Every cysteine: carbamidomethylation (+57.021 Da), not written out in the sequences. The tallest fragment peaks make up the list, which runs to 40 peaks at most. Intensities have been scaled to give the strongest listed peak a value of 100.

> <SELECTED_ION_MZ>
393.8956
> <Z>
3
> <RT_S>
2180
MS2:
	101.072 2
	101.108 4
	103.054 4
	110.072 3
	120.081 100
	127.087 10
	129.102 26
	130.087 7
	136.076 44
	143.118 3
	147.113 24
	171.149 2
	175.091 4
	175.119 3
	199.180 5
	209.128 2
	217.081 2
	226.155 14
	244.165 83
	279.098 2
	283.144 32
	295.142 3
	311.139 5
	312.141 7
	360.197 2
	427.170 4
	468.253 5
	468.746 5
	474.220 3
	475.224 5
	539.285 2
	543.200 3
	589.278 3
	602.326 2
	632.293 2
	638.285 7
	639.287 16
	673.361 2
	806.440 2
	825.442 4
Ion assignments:
147.113 → y1+ +K
539.285 → y5+
825.442 → y8+ +SAK
129.102 → y1-H2O+
130.087 → y1-NH3+
468.253 → y9-H2O++
468.746 → y9-NH3++
199.180 → a2+
101.072 → immonium Q
101.108 → immonium K
120.081 → immonium F
Peptide: IIQSAKTGSFK [probable]
Modifications: none; Calculated mass: 1178.6659 Da; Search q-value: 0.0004; Measured neutral mass: 1178.665 Da; Order taken from the database: I1-Q3, S4-K6, T7-F10

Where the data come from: The sample originates from Mus musculus. Experimental condition: genotype: wild type; material: heart; extract: integral membrane fraction (carbonate-extracted); time: adult. Proteins were digested with trypsin.